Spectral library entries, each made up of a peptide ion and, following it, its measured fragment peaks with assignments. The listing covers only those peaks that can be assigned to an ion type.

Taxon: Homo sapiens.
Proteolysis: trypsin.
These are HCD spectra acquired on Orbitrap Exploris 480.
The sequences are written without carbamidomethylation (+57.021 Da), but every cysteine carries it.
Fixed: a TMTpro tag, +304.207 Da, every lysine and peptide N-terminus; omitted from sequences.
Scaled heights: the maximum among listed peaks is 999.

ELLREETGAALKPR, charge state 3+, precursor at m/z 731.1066
434.256   999 (b1+)
725.432   957 (precursor-NH3+++)
305.214   939 (intact tag)
272.172   841 (y2+)
175.119   834 (y1+)
1117.701   656 (y8+)
879.531   583 (y13++)
1375.786   569 (y10+)
1016.653   387 (y7+)
255.145   370 (y2-NH3+)
112.087   354 (immonium R-NH3)
1246.745   343 (y9+)
547.341   329 (b2+)
Certainty: 99%